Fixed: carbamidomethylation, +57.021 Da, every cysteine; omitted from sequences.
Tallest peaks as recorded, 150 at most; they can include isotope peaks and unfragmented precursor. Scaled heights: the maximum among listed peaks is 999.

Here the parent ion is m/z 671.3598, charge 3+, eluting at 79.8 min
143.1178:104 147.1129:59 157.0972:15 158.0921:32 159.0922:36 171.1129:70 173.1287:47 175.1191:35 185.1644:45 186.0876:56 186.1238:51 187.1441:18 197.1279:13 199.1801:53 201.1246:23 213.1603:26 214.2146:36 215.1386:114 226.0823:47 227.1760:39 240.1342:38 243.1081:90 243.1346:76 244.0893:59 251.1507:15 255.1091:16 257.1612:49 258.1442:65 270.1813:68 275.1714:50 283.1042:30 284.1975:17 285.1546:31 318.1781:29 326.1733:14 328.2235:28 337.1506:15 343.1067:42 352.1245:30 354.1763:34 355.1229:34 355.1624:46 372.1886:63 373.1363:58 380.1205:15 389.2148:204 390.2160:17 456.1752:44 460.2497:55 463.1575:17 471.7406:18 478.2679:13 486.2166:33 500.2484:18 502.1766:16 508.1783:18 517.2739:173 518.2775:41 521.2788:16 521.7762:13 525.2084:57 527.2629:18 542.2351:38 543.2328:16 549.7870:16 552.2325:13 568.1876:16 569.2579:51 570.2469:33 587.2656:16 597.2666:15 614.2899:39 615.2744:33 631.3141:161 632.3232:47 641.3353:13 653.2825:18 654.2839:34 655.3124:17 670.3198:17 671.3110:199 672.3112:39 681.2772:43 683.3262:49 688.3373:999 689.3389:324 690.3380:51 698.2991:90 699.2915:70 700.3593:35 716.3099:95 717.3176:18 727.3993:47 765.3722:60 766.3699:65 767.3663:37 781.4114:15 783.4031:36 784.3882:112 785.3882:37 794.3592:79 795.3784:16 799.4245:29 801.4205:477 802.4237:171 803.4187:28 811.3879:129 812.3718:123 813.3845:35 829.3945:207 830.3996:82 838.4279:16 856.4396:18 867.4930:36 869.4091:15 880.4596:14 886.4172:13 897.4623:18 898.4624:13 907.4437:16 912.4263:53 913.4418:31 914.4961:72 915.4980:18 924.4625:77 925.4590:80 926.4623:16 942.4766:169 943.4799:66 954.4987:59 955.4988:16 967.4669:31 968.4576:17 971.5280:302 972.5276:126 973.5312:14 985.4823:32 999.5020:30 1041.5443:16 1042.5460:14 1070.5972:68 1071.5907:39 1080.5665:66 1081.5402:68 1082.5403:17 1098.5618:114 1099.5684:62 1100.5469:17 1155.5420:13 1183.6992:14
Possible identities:
#1 LENEETLLVGILGNGANQK	99%
Modifications: none; Molecular formula: C86H146N24O31; Precursor mass error: -0.5 ppm; Cleavages seen: 15 of 18; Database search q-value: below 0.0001; Precursor neutral mass: 2011.058 Da
Peak identities: 143.1178 (internal-GI-CO) | 147.1129 (y1) | 157.0972 (internal-VG) | 158.0921 (internal-AN-CO) | 171.1129 (internal-GI) | 185.1644 (internal-LV-CO) | 186.0876 (internal-AN) | 199.1801 (internal-LL-CO) | 213.1603 (internal-LV) | 215.1386 (a2) | 227.1760 (internal-LL) | 243.1081 (internal-NQ) | 243.1346 (b2) | 257.1612 (y2-H2O) | 258.1442 (y2-NH3) | 270.1813 (internal-LVG) | 275.1714 (y2) | 284.1975 (internal-GIL) | 285.1546 (internal-LGN) | 328.2235 (internal-TLL) | 355.1229 (internal-ENE-H2O) | 372.1886 (y3-NH3) | 373.1363 (internal-ENE) | 389.2148 (y3) | 390.2160 (y3 13C) | 460.2497 (y4) | 486.2166 (b4) | 500.2484 (y5-NH3) | 502.1766 (internal-ENEE) | 517.2739 (y5) | 518.2775 (y5 13C) | 614.2899 (y6-NH3) | 631.3141 (y6) | 632.3232 (y6 13C) | 688.3373 (y7) | 689.3389 (y7 13C) | 690.3380 (y7 13C2) | 698.2991 (b6-H2O) | 716.3099 (b6) | 717.3176 (b6 13C) | 784.3882 (y8-NH3) | 785.3882 (y8-NH3 13C) | 801.4205 (y8) | 802.4237 (y8 13C) | 811.3879 (b7-H2O) | 812.3718 (b7-NH3) | 829.3945 (b7) | 830.3996 (b7 13C) | 914.4961 (y9) | 915.4980 (y9 13C) | 924.4625 (b8-H2O) | 925.4590 (b8-NH3) | 926.4623 (b8-NH3 13C) | 942.4766 (b8) | 943.4799 (b8 13C) | 954.4987 (y10-NH3) | 955.4988 (y10-NH3 13C) | 971.5280 (y10) | 972.5276 (y10 13C) | 973.5312 (y10 13C2) | 1041.5443 (b9) | 1042.5460 (b9 13C) | 1070.5972 (y11) | 1080.5665 (b10-H2O) | 1081.5402 (b10-NH3) | 1082.5403 (b10-NH3 13C) | 1098.5618 (b10) | 1099.5684 (b10 13C)

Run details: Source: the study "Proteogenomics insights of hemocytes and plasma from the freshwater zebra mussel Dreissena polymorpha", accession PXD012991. The sample material stems from Dreissena polymorpha. Protease used: trypsin. Measurements were performed with Q Exactive as the instrument.